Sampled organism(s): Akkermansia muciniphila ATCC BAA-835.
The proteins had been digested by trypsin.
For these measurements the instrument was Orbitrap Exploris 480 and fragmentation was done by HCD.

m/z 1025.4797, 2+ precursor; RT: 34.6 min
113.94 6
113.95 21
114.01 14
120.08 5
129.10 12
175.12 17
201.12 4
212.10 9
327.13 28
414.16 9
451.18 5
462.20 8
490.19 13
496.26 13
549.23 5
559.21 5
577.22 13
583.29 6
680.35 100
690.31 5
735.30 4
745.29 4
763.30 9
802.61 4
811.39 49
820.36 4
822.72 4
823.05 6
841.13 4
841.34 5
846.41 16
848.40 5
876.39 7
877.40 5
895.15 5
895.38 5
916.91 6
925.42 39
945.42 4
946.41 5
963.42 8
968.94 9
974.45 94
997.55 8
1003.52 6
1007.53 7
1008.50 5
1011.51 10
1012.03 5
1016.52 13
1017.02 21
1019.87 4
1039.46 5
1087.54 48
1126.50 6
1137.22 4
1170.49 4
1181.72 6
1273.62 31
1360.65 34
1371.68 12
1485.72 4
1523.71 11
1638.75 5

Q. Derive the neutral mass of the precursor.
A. 2048.945 Da, which is the difference m/z − 1.00728 multiplied by 2.

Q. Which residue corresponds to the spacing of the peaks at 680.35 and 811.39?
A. Subtraction gives 131.04, which matches the residue mass of methionine (M) (131.04).

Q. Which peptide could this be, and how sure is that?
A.
- ISPNDYSWIYMPSPSHR: 0.99

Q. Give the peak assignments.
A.
| m/z | ion |
|---|---|
| 175.12 | y1 |
| 496.26 | y4 |
| 583.29 | y5 |
| 680.35 | y6 |
| 811.39 | y7 |
| 974.45 | y8 |
| 1087.54 | y9 |
| 1273.62 | y10 |
| 1360.65 | y11 |
| 1523.71 | y12 |
| 925.42 | y15 2+ |
| 968.94 | y16 2+ |
| 201.12 | b2 |
| 690.31 | b6 |
| 963.42 | b8 |
| 916.91 | y15-NH3 2+ |
| 945.42 | b8-H2O |
| 212.10 | internal-PN |
| 327.13 | internal-PND |
| 414.16 | internal-SPND |
| 490.19 | internal-PNDY |
| 577.22 | internal-PNDYS |
| 763.30 | internal-PNDYSW |
| 946.41 | b8-H2O isotope |

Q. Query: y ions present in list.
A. y1, y4, y5, y6, y7, y8, y9, y10, y11, y12, y15 and y16.

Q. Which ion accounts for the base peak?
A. The peak at m/z 680.35 is assigned to y6, which represents the last 6 residues (PSPSHR), charge 1+.

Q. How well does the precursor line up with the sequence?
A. Using the theoretical m/z of 1025.4780, one obtains an error of +1.7 ppm.

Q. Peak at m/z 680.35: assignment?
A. You are looking at y6 at m/z 680.35, which corresponds to the last 6 residues (PSPSHR), charge 1+.